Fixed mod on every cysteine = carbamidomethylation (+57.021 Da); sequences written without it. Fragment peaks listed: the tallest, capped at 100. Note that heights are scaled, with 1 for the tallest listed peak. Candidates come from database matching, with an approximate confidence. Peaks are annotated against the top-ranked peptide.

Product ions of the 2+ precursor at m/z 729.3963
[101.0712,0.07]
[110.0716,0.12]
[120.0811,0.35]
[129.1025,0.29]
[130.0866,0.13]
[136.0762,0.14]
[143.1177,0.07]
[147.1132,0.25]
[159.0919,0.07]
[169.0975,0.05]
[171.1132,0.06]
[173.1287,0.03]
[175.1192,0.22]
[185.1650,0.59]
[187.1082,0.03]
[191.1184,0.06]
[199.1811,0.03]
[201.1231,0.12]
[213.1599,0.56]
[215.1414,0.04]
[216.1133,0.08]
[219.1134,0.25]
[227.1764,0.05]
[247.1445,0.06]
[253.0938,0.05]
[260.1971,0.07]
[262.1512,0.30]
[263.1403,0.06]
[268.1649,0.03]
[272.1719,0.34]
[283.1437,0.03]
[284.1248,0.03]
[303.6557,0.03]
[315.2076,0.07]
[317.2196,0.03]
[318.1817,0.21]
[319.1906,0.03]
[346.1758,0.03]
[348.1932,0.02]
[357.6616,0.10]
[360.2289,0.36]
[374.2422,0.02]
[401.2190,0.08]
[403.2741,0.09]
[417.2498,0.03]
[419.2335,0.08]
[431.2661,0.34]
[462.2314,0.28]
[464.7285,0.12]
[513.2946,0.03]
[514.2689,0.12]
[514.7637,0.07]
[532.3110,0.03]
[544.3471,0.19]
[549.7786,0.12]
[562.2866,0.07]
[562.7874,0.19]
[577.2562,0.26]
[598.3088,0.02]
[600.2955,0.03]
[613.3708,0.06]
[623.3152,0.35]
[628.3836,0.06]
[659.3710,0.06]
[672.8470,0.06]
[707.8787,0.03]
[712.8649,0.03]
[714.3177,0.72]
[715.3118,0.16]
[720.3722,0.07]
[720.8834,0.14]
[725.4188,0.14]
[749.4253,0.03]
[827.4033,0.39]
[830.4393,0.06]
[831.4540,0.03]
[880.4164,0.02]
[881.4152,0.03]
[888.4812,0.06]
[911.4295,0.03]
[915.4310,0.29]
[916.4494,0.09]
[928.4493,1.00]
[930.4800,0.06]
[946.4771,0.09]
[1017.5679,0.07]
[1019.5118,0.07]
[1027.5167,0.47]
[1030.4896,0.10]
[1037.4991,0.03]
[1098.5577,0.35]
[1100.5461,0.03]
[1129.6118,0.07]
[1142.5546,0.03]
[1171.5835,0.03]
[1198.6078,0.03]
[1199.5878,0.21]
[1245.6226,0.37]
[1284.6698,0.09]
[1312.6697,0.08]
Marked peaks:
175.1192 → y1
262.1512 → y2
462.2314 → y4
577.2562 → y5
714.3177 → y6
357.6616 → y6^2
827.4033 → y7
928.4493 → y8
464.7285 → y8^2
1027.5167 → y9
1098.5577 → y10
549.7786 → y10^2
1245.6226 → y11
623.3152 → y11^2
672.8470 → y12^2
213.1599 → b2
360.2289 → b3
431.2661 → b4
911.4295 → y8-NH3
613.3708 → b6-H2O
185.1650 → a2
403.2741 → a4
720.8834 → parent-NH3^2
143.1177 → int AV-CO
171.1132 → int AV
173.1287 → int VT-CO
191.1184 → int FA-CO
201.1231 → int VT
215.1414 → int TI
219.1134 → int FA
247.1445 → int VF
253.0938 → int HD
318.1817 → int VFA
417.2498 → int VFAV
110.0716 → imm H
120.0811 → imm F
Rank 1: LVFAVTIHDAESR - 99%
PTMs: none
Calculated mass: 1456.7674 Da
Precursor error: +7.3 ppm
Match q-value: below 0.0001
Neutral mass: 1456.778 Da
Order taken from the database: A10-E11

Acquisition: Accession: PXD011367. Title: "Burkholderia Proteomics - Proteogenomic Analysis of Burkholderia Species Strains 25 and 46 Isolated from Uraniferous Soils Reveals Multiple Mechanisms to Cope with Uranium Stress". Taxon: Burkholderia sp. H5.7(2011). Experimental condition: strain: SRS-46; genome: SAMN08567954; material: cells; treatment: uranyl nitrate; dose: 1000 µM uranium; time: 1 day; medium: 4 M medium with 0.04% yeast extract. Enzyme used for proteolysis: trypsin. The mass spectrometer used for acquisition was Q Exactive.